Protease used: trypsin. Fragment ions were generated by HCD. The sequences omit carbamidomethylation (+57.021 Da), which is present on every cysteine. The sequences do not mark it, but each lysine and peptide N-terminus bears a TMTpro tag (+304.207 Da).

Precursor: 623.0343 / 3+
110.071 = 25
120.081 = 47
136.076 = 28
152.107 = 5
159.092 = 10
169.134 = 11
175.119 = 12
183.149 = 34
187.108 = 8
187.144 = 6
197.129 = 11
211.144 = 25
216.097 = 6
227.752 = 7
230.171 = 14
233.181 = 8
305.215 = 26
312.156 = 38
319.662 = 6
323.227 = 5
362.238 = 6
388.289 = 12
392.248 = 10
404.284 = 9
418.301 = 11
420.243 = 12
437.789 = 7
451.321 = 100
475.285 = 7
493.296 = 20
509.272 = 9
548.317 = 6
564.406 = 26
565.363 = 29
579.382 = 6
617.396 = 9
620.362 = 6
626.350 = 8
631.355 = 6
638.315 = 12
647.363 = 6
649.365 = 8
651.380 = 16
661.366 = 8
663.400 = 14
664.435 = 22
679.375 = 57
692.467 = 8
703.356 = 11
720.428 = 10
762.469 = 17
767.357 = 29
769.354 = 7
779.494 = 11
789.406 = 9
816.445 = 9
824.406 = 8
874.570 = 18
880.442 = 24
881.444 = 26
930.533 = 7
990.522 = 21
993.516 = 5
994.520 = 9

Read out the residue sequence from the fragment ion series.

The precursor has m/z 623.0343 and charge 3+, which gives a neutral mass of 1866.081 Da.

Beginning at water plus a proton (19.018), read the y ions from the C-terminus:
y1 451.321: +432.303 = K(+304.21)
y2 565.363: +114.042 = N
y3 664.435: +99.072 = V
y5 874.570: +210.135 = a gap that fits L/I + P (order open)
Subtracting the last y ion from MH+: 992.52 = residues not identified by this step

Start at 1.007 (a proton) and follow the b series from the N-terminus:
b1 362.238: +361.231 = G with the terminal +304.21
b2 509.272: +147.034 = M(+15.99)
b3 638.315: +129.043 = E
b4 767.357: +129.042 = E
b5 880.442: +113.085 = L/I

Across the two ladders, b 880.442 to the complement of y 874.570: 113.08 = L/I

The steps fix GM(ox)EELL{210.135}VNK, where a mass stands for residues that they leave open. I and L are not distinguished.

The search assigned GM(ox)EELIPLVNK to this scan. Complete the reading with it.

PL accounts for the 210.135 gap (calc. 210.137).
Calculated mass 1866.078 Da; observed 1866.081 Da.

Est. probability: 0.99
Fragment matches: 451.321 is y1, 767.357 is b4, 565.363 is y2, 305.215 is tag ion, 881.444 is b5 M+1, 880.442 is b5, 664.435 is y3, 874.570 is y5, 638.315 is b3, 703.356 is b4-CH4SO, 816.445 is b5-CH4SO, 509.272 is b2, 437.789 is y5²⁺, 362.238 is b1